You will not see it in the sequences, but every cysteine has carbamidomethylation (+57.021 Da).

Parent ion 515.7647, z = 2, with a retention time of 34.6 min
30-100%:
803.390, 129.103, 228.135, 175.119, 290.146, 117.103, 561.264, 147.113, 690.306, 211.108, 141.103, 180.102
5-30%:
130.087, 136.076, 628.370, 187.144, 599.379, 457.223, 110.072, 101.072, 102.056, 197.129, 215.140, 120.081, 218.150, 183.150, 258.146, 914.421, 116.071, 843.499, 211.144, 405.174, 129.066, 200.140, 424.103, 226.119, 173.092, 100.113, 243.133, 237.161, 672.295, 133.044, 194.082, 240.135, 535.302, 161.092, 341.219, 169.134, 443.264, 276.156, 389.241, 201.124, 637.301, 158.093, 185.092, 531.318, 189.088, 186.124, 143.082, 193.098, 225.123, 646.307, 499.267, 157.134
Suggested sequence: VQLEGVDDR
How sure: confident
PTMs: none
Calculated monoisotopic mass: 1029.5091 Da
Intensity explained: 42%
Backbone bonds with an ion: 6 of 8
Measured neutral mass: 1029.515 Da
Assignments: 175.119 y1, 290.146 y2, 405.174 y3, 561.264 y5, 690.306 y6, 803.390 y7, 228.135 b2, 341.219 b3, 158.093 y1-NH3, 672.295 y6-H2O, 914.421 y8-NH3, 457.223 y8-H2O(2+), 211.108 b2-NH3, 200.140 a2, 101.072 immonium Q, 102.056 immonium E

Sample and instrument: The proteins underwent trypsin digestion. Fragmentation was carried out by HCD, with Q Exactive as the instrument.